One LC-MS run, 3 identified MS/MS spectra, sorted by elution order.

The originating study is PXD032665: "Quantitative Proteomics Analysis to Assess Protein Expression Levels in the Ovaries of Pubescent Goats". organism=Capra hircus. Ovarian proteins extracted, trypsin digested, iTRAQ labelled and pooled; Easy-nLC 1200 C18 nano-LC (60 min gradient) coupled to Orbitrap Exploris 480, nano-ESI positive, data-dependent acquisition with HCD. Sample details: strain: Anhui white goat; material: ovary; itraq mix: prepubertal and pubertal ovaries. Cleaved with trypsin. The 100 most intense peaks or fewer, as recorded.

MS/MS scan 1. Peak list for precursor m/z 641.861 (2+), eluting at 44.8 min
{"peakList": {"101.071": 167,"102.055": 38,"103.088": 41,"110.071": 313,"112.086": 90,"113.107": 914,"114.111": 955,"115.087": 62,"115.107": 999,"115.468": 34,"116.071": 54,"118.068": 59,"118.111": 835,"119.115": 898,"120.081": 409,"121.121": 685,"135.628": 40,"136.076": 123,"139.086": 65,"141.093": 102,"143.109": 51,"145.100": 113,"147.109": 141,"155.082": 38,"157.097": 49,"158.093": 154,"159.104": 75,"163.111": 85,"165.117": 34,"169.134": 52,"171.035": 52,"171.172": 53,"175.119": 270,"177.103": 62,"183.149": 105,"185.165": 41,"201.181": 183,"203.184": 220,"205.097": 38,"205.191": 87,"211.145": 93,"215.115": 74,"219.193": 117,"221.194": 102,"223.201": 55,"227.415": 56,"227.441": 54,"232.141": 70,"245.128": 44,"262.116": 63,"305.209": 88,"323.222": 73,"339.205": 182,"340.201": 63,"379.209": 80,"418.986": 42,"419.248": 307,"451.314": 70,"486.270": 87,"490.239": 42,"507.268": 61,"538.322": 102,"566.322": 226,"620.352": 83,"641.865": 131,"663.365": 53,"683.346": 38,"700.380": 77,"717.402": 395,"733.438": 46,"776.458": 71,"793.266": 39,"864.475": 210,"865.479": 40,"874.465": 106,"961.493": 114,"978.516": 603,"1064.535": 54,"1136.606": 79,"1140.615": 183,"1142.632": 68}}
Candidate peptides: {"[iTRAQ8plex]-NFPLQFGR": 0.99}
Fragment ions: 101.071 (imm(Q)), 112.086 (imm(R-NH3)), 113.107 (tag reporter), 114.111 (tag reporter), 115.107 (tag reporter), 118.111 (tag reporter), 119.115 (tag reporter), 121.121 (tag reporter), 158.093 (y1-NH3), 175.119 (y1), 215.115 (y2-NH3), 232.141 (y2), 339.205 (int PLQ), 379.209 (y3), 419.248 (b1), 486.270 (int FPLQ), 490.239 (y4-NH3), 507.268 (y4), 538.322 (a2), 566.322 (b2), 620.352 (y5), 641.865 (parent++), 663.365 (b3), 700.380 (y6-NH3), 717.402 (y6), 776.458 (b4), 864.475 (y7), 865.479 (y7 iso1)

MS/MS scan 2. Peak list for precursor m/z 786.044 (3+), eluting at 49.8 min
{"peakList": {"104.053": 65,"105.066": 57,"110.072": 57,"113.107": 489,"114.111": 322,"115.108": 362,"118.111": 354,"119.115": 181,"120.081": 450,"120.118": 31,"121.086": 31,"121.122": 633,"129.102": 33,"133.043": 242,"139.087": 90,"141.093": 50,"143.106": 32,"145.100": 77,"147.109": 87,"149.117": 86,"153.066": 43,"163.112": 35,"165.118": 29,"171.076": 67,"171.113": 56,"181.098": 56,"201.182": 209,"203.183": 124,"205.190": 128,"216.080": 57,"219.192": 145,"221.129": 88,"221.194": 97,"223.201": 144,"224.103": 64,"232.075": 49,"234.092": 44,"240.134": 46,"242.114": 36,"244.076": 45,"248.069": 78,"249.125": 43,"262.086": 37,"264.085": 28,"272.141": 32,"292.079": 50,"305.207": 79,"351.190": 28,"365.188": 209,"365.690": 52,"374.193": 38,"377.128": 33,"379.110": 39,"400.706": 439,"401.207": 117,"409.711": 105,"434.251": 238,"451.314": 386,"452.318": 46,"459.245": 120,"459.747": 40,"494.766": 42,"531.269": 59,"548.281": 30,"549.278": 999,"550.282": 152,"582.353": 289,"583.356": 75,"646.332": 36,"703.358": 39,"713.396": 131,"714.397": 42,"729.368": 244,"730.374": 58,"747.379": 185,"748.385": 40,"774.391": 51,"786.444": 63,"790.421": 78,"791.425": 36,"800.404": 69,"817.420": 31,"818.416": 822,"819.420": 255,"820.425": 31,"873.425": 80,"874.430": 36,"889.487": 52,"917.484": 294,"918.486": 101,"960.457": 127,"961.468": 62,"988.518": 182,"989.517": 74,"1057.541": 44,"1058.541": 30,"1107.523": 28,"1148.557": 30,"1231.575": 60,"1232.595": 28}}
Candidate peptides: {"[iTRAQ8plex]-EDPTAVAC[Carbamidomethyl]TFSC[Carbamidomethyl]MMK[iTRAQ8plex]": 0.99}
Fragment ions: 104.053 (imm(M)), 113.107 (tag reporter), 114.111 (tag reporter), 115.108 (tag reporter), 118.111 (tag reporter), 119.115 (tag reporter), 120.118 (tag reporter), 121.122 (tag reporter), 133.043 (imm(C(cam))), 171.113 (int AV), 232.075 (int AC[Carbamidomethyl]), 244.076 (int C[Carbamidomethyl]T-H2O), 248.069 (int SC[Carbamidomethyl]), 262.086 (int C[Carbamidomethyl]T), 264.085 (int C[Carbamidomethyl]M-CO), 292.079 (int C[Carbamidomethyl]M), 379.110 (int SC[Carbamidomethyl]M), 434.251 (b1), 451.314 (y1), 452.318 (y1 iso1), 531.269 (b2-H2O), 549.278 (b2), 550.282 (b2 iso1), 582.353 (y2), 583.356 (y2 iso1), 646.332 (b3), 713.396 (y3), 714.397 (y3 iso1), 729.368 (b4-H2O), 730.374 (b4-H2O iso1), 747.379 (b4), 748.385 (b4 iso1), 790.421 (a5), 791.425 (a5 iso1), 800.404 (b5-H2O), 818.416 (b5), 819.420 (b5 iso1), 820.425 (b5 iso2), 873.425 (y4), 874.430 (y4 iso1), 889.487 (a6), 917.484 (b6), 918.486 (b6 iso1), 960.457 (y5), 961.468 (y5 iso1), 988.518 (b7), 989.517 (b7 iso1), 1107.523 (y6), 1148.557 (b8)

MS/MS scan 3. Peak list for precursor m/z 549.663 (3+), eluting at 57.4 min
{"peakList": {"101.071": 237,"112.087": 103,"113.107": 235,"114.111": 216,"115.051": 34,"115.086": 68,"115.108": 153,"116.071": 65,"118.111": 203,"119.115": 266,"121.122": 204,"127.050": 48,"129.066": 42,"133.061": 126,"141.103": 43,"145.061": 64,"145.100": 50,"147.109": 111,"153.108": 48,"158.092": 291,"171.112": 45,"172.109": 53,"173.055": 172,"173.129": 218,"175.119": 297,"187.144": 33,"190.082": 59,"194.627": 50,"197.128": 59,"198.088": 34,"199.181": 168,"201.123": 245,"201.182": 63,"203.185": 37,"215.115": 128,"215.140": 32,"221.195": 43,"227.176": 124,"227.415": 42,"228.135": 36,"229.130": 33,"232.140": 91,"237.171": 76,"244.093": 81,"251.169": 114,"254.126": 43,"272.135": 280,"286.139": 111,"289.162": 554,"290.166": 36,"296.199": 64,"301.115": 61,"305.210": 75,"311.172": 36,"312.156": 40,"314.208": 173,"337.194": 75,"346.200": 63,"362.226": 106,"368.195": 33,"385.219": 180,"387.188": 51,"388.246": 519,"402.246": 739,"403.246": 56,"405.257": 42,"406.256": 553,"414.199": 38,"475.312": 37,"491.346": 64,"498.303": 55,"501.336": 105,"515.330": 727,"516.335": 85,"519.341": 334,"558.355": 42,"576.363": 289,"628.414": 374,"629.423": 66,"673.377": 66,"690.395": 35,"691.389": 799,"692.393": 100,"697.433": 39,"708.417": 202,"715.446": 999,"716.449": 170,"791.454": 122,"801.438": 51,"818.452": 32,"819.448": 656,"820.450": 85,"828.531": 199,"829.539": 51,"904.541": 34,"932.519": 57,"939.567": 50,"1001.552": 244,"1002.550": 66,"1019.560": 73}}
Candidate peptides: {"[iTRAQ8plex]-TLGDQLSLLLGGR": 0.99}
Fragment ions: 101.071 (imm(Q)), 112.087 (imm(R-NH3)), 113.107 (tag reporter), 114.111 (tag reporter), 115.051 (int GG), 115.108 (tag reporter), 118.111 (tag reporter), 119.115 (tag reporter), 121.122 (tag reporter), 145.061 (int GD-CO), 158.092 (y1-NH3), 171.112 (int LG), 173.055 (int GD), 173.129 (int LS-CO), 175.119 (y1), 199.181 (int LL-CO), 201.123 (int LS), 215.115 (y2-NH3), 227.176 (int LL), 228.135 (int LGG), 232.140 (y2), 244.093 (int DQ), 272.135 (y3-NH3), 286.139 (int LGD), 289.162 (y3), 290.166 (y3 iso1), 296.199 (int LSL-H2O), 301.115 (int GDQ), 314.208 (int LSL), 385.219 (y4-NH3), 402.246 (y4), 403.246 (y4 iso1), 406.256 (b1), 414.199 (int LGDQ), 491.346 (a2), 498.303 (y5-NH3), 501.336 (b2-H2O), 515.330 (y5), 516.335 (y5 iso1), 519.341 (b2), 558.355 (b3-H2O), 576.363 (b3), 628.414 (y6), 629.423 (y6 iso1), 673.377 (b4-H2O), 691.389 (b4), 692.393 (b4 iso1), 697.433 (y7-H2O), 715.446 (y7), 716.449 (y7 iso1), 791.454 (a5), 801.438 (b5-H2O), 819.448 (b5), 820.450 (b5 iso1), 828.531 (y8), 829.539 (y8 iso1), 939.567 (y9-NH3), 1001.552 (b7-H2O), 1002.550 (b7-H2O iso1), 1019.560 (b7)